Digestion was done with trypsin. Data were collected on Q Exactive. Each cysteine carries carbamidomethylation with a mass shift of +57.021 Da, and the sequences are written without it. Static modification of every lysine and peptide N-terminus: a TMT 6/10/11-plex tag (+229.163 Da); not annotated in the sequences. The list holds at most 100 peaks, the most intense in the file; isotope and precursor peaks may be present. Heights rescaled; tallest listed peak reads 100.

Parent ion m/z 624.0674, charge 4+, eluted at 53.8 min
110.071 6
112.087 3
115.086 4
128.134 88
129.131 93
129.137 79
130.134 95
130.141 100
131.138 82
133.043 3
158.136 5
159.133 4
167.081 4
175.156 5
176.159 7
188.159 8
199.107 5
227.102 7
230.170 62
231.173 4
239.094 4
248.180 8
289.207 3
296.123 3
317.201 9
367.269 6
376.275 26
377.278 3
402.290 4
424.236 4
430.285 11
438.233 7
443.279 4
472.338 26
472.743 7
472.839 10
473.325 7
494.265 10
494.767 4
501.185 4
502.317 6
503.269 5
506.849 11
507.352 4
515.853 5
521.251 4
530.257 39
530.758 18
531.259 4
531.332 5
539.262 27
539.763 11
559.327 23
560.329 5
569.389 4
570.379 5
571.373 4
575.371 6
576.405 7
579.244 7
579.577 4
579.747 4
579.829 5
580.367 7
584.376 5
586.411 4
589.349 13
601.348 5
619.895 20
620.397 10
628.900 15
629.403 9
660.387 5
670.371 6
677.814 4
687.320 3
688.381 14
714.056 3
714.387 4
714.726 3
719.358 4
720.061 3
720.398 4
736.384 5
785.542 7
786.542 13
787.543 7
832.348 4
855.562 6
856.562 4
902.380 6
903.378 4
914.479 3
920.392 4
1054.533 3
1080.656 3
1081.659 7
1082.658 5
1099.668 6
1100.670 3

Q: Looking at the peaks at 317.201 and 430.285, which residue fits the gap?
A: The two peaks differ by 113.084; this matches leucine or isoleucine (L/I), residue mass 113.084.

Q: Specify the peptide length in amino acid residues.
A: It has 14 residues.

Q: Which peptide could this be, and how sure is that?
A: SLECRS[Phospho]DPES[Phospho]PIKK - confident

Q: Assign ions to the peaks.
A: 130.141 reporter, 130.134 reporter, 129.131 reporter, 128.134 reporter, 131.138 reporter, 129.137 reporter, 230.170 cleaved tag, 530.257 b7-H3PO4^2+, 472.338 y4^2+, 376.275 y1, 559.327 b3, 619.895 y7-H3PO4^2+, 530.758 b7-H3PO4^2+ M+1, 506.849 y5-H3PO4^2+, 430.285 b2, 620.397 y7-H3PO4^2+ M+1, 472.839 y4^2+ M+1, 317.201 b1, 472.743 b6-H3PO4^2+, 579.244 b7^2+, 438.233 b5^2+, 367.269 y2^2+, 560.329 b3 M+1, 531.332 a3, 719.358 b4, 531.259 b7-H3PO4^2+ M+2, 231.173 cleaved tag M+1, 402.290 a2, 507.352 y5-H3PO4^2+ M+1, 571.373 y6-H3PO4^2+, 579.747 b7^2+ M+1, 112.087 immonium R-NH3, 133.043 immonium C(cam), 377.278 y1 M+1, 289.207 a1